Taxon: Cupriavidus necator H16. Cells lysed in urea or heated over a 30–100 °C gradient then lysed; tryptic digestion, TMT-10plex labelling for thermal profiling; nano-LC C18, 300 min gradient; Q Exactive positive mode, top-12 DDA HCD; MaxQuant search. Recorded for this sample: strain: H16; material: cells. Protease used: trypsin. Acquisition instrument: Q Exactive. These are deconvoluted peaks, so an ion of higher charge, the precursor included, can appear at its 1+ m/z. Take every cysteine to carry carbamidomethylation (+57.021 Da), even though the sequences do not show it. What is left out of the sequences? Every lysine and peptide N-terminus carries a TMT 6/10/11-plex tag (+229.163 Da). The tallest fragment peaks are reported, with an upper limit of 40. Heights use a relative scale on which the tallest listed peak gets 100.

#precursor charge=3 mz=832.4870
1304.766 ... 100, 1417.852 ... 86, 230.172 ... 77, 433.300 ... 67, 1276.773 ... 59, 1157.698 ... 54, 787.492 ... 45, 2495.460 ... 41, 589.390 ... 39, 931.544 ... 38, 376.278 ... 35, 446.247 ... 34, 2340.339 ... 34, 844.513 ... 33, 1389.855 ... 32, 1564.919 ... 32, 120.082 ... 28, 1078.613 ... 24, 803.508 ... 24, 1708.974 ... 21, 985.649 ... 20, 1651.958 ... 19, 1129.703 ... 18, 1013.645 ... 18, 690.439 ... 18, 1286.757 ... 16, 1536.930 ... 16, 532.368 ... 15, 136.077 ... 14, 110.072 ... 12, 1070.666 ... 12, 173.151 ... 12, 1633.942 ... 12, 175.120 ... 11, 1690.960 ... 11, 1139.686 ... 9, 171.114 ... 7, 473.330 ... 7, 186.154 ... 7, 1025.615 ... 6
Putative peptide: TDKPIGSFLFSGPTGVGK [99%]
Formula: C107[13C]12H190N23[15N]3O31
Precursor error: -0.5 ppm
Bond coverage: 15 of 17
From protein: ATP-dependent Clp protease ATP-binding subunit ClpA (clpA, Q0K794)
Position in protein: 485-502
Species: Cupriavidus necator
Order not shown by the fragments: T1-D2, P4-I5
Peak annotations: {"immonium F": 120.08, "int. IG": 171.11, "intact tag": 230.17, "y(1)": 376.28, "y(2)": 433.30, "b(2)": 446.25, "y(3)": 532.37, "y(4)": 589.39, "y(5)": 690.44, "y(6)": 787.49, "b(3)": 803.51, "y(7)": 844.51, "y(8)": 931.54, "a(5)": 985.65, "b(5)": 1013.65, "y(16)(2+)": 1025.62, "b(6)": 1070.67, "y(9)": 1078.61, "a(7)": 1129.70, "b(7)-H2O": 1139.69, "b(7)": 1157.70, "a(8)": 1276.77, "b(8)-H2O": 1286.76, "b(8)": 1304.77, "a(9)": 1389.86, "b(9)": 1417.85, "a(10)": 1536.93, "b(10)": 1564.92, "b(11)-H2O": 1633.94, "b(11)": 1651.96, "b(12)-H2O": 1690.96, "b(12)": 1708.97, "precursor": 2495.46}